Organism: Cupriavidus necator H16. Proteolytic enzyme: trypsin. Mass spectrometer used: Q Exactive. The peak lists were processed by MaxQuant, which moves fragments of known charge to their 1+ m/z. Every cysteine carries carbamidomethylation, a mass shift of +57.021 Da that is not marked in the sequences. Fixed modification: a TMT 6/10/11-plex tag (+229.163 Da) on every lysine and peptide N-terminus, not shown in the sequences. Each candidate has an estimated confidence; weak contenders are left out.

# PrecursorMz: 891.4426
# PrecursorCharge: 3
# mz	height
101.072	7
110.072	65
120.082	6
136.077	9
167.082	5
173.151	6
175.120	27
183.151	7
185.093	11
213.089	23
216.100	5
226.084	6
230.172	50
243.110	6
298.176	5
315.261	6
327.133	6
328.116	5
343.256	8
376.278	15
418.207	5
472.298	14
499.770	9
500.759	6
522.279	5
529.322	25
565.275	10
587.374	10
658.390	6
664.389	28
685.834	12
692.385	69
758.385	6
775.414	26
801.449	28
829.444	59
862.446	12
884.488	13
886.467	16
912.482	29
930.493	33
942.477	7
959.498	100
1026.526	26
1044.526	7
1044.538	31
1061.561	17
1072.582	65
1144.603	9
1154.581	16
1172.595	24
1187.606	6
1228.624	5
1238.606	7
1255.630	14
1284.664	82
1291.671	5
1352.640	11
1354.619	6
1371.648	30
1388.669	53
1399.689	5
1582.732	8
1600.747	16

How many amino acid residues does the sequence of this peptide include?
21 residues in total.

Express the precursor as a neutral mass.
It is 2671.306 Da, since (m/z − 1.00728) × 3 gives that value.

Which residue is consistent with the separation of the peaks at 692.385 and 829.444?
The spacing comes out at 137.059. That corresponds to histidine (H), residue mass 137.059.

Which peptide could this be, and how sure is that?
  IEGYHTNQTDPDLPSPLFNER - 0.99

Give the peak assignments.
101.07 Q immonium, 110.07 H immonium, 120.08 F immonium, 136.08 Y immonium, 167.08 int(PS-H2O), 175.12 y1, 185.09 int(PS), 213.09 int(DP), 216.10 int(TN), 230.17 whole tag, 243.11 int(NQ), 298.18 int(LPS), 315.26 a1, 328.12 int(DPD), 343.26 b1, 418.21 y3, 472.30 b2, 529.32 b3, 565.28 y4, 664.39 a4, 685.83 b10-H2O 2+, 692.39 b4, 758.39 y6-NH3, 775.41 y6, 801.45 a5, 829.44 b5, 862.45 y7, 912.48 b6-H2O, 930.49 b6, 942.48 y8-NH3, 959.50 y8, 1026.53 b7-H2O, 1072.58 y9, 1144.60 a8, 1154.58 b8-H2O, 1172.60 b8, 1187.61 y10, 1255.63 b9-H2O, 1284.66 y11, 1371.65 b10-NH3, 1388.67 b10, 1399.69 y12, 1582.73 b12-H2O, 1600.75 b12